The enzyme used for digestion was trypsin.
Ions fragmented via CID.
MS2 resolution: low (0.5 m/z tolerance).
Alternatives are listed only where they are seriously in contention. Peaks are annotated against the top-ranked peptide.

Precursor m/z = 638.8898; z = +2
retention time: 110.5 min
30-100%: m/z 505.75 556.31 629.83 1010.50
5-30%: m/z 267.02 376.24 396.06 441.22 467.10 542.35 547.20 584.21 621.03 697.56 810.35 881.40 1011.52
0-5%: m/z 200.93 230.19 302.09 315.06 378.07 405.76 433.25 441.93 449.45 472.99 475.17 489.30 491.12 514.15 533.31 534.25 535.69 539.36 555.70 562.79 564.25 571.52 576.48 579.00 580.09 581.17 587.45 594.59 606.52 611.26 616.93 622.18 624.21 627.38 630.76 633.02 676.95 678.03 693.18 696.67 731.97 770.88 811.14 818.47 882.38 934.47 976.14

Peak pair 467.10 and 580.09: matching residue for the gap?
It works out to 112.99, which fits leucine or isoleucine (L/I) (residue mass 113.08).

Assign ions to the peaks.
267.02 [y2], 315.06 [a1], 378.07 [y3-18], 396.06 [y3], 467.10 [y4], 556.31 [a3], 580.09 [y5], 584.21 [b3], 629.83 [p-18^2+], 693.18 [y6], 810.35 [b5], 881.40 [b6], 882.38 [b6 isotope], 934.47 [y8], 1010.50 [b7], 1011.52 [b7 isotope]

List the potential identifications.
{"[+229.1629]-ILQLLAETF": "high, 99%"}